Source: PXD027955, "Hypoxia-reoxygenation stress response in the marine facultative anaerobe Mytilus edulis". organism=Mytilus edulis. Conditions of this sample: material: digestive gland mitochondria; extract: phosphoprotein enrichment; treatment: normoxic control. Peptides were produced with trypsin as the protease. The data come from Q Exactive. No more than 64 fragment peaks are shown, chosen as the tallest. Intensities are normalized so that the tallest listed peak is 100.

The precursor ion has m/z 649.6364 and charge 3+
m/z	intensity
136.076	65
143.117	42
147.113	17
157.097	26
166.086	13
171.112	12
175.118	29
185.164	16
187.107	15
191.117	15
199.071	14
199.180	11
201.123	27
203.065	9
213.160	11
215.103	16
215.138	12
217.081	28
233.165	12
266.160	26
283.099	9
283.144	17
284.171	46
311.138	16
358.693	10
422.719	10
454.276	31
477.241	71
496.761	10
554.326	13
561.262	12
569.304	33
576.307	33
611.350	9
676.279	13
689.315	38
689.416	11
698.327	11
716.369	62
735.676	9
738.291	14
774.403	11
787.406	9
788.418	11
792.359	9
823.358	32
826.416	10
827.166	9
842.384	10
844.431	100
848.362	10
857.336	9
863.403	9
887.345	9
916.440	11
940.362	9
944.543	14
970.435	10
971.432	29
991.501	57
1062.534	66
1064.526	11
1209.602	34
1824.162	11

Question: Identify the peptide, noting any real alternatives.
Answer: VGSDSEYFAFGAFDGLHK
Match probability: 0.99

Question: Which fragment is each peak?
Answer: imm. Y at 136.076, int. GL-CO at 143.117, y1+ at 147.113, b2+ at 157.097, int. GL at 171.112, int. SE-H2O at 199.071, int. SD at 203.065, int. SE at 217.081, y2-H2O+ at 266.160, int. YF-CO at 283.144, y2+ at 284.171, int. YF at 311.138, y6++ at 358.693, y8++ at 422.719, y4+ at 454.276, y5+ at 569.304, y6+ at 716.369, b7+ at 738.291, y7+ at 787.406, y8-H2O+ at 826.416, y8+ at 844.431, y9+ at 991.501, y10+ at 1062.534, y11+ at 1209.602

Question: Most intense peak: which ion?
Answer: The identity of the m/z 844.431 peak is y8+: the last 8 residues (GAFDGLHK), charge 1+.

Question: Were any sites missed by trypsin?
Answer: The peptide contains none.

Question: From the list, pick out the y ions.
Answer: y1, y2, y4, y5, y6, y7, y8, y9, y10 and y11.

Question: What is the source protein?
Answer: VNN (MEDL_8508, A0A8S3QDD9), residues 318 to 335.